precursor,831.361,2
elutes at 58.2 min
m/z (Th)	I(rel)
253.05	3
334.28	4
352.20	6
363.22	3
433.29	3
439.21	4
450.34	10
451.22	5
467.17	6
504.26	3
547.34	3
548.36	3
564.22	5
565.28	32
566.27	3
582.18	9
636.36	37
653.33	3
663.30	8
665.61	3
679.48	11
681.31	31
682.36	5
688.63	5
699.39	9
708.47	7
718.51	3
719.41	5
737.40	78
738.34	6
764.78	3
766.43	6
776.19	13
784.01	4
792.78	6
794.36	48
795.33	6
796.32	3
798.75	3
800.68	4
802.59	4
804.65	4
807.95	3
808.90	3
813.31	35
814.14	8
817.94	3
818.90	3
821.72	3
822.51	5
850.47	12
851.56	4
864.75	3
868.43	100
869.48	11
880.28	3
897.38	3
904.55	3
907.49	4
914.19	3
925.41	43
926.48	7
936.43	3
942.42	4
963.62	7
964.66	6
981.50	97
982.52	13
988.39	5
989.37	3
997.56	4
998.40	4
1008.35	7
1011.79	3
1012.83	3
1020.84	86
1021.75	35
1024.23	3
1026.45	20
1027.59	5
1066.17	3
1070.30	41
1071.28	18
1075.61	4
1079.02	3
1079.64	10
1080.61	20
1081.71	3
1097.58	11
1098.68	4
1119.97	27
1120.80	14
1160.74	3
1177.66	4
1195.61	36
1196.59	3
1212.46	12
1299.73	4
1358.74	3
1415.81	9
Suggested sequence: DMGYDVLMTADSTSR 99%
Molecular formula: C67H108N18O27S2 | Theoretical neutral mass: 1660.7073 Da | Share of listed intensity explained: 62% | Precursor neutral mass: 1660.707 Da | Order taken from the database: D1-M2, T13-R15
Fragment annotation:
363.22  y3
433.29  y4-NH3
439.21  a4
450.34  y4
467.17  b4
547.34  y5-H2O
548.36  y5-NH3
564.22  b5-H2O
565.28  y5
566.27  y5 isotope
582.18  b5
636.36  y6
653.33  a6
663.30  b6-H2O
681.31  b6
682.36  b6 isotope
699.39  y13-H2O 2+
719.41  y7-H2O
737.40  y7
738.34  y7 isotope
766.43  a7
794.36  b7
795.33  b7 isotope
850.47  y8-H2O
851.56  y8-H2O isotope
868.43  y8
869.48  y8 isotope
897.38  a8
907.49  b8-H2O
925.41  b8
926.48  b8 isotope
981.50  y9
982.52  y9 isotope
1026.45  b9
1027.59  b9 isotope
1079.64  b10-H2O
1080.61  y10
1081.71  y10 isotope
1097.58  b10
1098.68  b10 isotope
1177.66  y11-H2O
1195.61  y11
1196.59  y11 isotope
1212.46  b11
1358.74  y12
1415.81  y13

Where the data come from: Sample details: run type: fraction series; organism: Methanosaeta and Candidatus Velamenicoccus archaeovorus (enrichment culture); material: cells; medium: methanogenic medium with limonene as carbon source; extract: 10 000 S pellet (10kS cells); fraction: gel slice 04. The digesting enzyme was trypsin. MS/MS on LTQ Orbitrap Velos, fragmentation by CID. MS2 resolution: low (0.5 m/z tolerance).